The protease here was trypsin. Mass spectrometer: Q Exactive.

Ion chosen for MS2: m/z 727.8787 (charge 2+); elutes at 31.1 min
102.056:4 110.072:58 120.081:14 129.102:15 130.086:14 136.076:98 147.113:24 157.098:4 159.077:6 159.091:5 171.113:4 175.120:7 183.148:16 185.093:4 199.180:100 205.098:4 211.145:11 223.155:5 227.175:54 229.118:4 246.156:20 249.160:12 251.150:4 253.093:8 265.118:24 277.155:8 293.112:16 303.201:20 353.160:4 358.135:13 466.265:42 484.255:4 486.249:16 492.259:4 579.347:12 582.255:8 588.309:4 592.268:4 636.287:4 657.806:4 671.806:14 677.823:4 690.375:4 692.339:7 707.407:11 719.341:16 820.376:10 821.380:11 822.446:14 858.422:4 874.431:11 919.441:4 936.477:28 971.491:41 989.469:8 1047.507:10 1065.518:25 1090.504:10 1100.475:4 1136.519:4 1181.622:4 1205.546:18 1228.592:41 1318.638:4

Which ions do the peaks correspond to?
{"y1 +K": 147.113, "y3 +GV": 303.201, "y4 +Y": 466.265, "y5 +I": 579.347, "y6 +Q": 707.407, "y8 +ND": 936.477, "y9 +E": 1065.518, "y10 +Y": 1228.592, "b2 +LL": 227.175, "y1-H2O": 129.102, "y1-NH3": 130.086, "y6-NH3": 690.375, "y9-H2O": 1047.507, "b8-H2O": 971.491, "a2": 199.180, "int GV": 157.098, "int LY-CO": 249.160, "int YE-CO": 265.118, "int LY": 277.155, "int YE": 293.112, "int NDQ": 358.135, "immonium E": 102.056, "immonium Y": 136.076}

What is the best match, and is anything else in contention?
LLYENDQIYGVK
Conf.: 0.99
Probable second peptide in the scan: WSPLPTNAGAVDAR, charge 2, m/z 727.87; its peaks: y1 175.120, y2 246.156, b4 484.255, y6 588.309, y9 874.431, y12 1181.622